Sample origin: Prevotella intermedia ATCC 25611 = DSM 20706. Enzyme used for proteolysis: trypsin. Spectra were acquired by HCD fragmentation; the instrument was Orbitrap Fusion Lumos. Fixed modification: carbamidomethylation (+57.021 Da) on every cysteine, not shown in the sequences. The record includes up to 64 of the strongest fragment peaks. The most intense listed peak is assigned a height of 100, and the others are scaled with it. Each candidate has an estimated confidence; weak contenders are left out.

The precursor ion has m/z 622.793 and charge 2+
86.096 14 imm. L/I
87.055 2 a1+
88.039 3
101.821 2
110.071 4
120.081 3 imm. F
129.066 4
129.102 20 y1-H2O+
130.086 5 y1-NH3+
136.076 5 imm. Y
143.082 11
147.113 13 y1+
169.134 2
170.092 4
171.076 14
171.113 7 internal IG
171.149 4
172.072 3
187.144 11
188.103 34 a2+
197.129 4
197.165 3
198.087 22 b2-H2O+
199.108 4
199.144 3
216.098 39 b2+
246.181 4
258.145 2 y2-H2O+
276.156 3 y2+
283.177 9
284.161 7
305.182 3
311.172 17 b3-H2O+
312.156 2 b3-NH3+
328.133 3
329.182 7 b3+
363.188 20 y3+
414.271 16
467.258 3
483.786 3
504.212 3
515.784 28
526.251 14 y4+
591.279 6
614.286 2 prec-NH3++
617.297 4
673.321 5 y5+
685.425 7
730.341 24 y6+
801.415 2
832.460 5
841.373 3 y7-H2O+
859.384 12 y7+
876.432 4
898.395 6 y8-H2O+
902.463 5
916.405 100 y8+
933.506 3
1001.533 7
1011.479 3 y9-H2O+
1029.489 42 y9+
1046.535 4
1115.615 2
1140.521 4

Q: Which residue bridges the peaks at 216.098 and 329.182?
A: The residue mass of leucine or isoleucine (L/I) is 113.084, which matches the gap of 113.084.

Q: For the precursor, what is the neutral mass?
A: In daltons, 1243.571, from (m/z − 1.00728) × 2.

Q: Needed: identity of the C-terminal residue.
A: The residue is lysine (K).

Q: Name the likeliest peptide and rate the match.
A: NTIGEGFYSEK
P(correct): 99%
Further peaks fit a co-eluting peptide: GGVPTM(+15.99)SAIPAVK, charge 2, m/z 622.34; its peaks: y2+ 246.181, y4+ 414.271, y7+ 685.425, y8+ 832.460, y9+ 933.506